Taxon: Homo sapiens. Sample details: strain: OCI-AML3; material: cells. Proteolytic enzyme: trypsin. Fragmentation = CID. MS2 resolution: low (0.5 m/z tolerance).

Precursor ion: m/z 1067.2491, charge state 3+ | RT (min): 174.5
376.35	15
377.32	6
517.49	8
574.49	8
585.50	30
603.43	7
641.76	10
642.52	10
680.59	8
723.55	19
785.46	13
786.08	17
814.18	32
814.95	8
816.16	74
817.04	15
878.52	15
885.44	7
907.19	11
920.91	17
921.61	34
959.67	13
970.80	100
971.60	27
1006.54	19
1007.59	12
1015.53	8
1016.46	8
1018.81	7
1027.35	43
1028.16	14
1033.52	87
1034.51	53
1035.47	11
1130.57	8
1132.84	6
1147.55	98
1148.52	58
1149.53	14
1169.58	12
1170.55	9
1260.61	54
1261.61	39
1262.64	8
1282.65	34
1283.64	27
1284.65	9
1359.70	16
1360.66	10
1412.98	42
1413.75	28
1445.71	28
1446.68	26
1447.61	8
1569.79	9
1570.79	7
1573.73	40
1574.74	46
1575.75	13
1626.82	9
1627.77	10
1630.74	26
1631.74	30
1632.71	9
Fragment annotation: y1 at 376.35 | y3 at 603.43 | y6 at 1033.52 | y6^2 at 517.49 | y7 at 1147.55 | y7^2 at 574.49 | y8 at 1260.61 | y9 at 1359.70 | y9^2 at 680.59 | y11 at 1569.79 | y11^2 at 785.46 | y12 at 1626.82 | y12^2 at 814.18 | y14^2 at 959.67 | b6 at 1006.54 | b7 at 1169.58 | b8 at 1282.65 | b8^2 at 641.76 | b9 at 1445.71 | b9^2 at 723.55 | b10 at 1573.73 | b11 at 1630.74 | b11^2 at 816.16 | b13^2 at 920.91 | b14^2 at 970.80 | b15^2 at 1027.35 | b17^2 at 1132.84 | b21^2 at 1412.98 | y6-H2O at 1015.53 | y7-NH3 at 1130.57 | b6 iso1 at 1007.59 | y6 iso1 at 1034.51 | y7 iso1 at 1148.52 | b7 iso1 at 1170.55 | y8 iso1 at 1261.61 | b8 iso1 at 1283.64 | y9 iso1 at 1360.66 | b9 iso1 at 1446.68 | y11 iso1 at 1570.79 | b10 iso1 at 1574.74 | y12 iso1 at 1627.77 | b11 iso1 at 1631.74
Proposed sequence: [+229.1629]-FPQYLQYLYQGPIVLNPW[+31.9898]DQVK[+229.1629]
How sure: 0.85
Alternative assignments: other 0.15
PTMs: a TMT 6/10/11-plex tag on the N-terminus, dioxidation on W18 and a TMT 6/10/11-plex tag on K22 | Chemical formula: C148[13C]8H229N31[15N]2O39 | Theoretical neutral mass: 3198.7160 Da | Error: +3.0 ppm | Source protein: Alpha-S2-casein (CSN1S2, P02663) | Position in protein: 107-128 | Measured neutral mass: 3198.725 Da | Order taken from the database: F1-Q6, P12-I13, W18-D19, Q20-V21